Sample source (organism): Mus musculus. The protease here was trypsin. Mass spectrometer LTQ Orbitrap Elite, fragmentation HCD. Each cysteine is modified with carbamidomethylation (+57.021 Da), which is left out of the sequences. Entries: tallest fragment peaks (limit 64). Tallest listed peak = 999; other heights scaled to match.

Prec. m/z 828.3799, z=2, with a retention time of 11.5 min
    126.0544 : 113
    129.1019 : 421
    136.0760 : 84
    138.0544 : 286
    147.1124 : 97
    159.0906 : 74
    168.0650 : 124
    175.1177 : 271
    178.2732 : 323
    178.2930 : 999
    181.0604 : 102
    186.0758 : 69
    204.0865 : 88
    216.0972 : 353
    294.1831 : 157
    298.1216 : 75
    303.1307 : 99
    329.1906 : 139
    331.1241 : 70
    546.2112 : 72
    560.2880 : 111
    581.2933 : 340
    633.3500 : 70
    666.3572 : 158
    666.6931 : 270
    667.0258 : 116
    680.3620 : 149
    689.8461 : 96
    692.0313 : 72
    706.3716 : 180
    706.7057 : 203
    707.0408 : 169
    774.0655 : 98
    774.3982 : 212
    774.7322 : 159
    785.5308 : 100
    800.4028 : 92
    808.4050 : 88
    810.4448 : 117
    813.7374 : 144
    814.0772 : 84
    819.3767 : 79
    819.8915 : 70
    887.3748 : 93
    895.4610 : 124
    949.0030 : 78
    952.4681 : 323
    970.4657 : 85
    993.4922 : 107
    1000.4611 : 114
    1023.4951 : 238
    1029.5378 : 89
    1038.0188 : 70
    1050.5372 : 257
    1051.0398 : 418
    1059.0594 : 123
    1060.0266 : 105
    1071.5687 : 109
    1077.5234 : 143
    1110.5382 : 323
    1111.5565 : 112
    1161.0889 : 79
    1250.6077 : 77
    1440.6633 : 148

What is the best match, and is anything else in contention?
SQSNESAGSQVGTEFK, confident, 99%

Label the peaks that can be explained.
y1-H2O 129.1019 | b2 216.0972 | y5 581.2933 | y9 952.4681 | y11 1110.5382 | y10 1023.4951 | y2 294.1831 | y6 680.3620 | y14 1440.6633 | y8 895.4610 | b3 303.1307 | y1 147.1124 | y7 808.4050 | parent-H2O^2 819.3767 | b5 546.2112 | int SNE 331.1241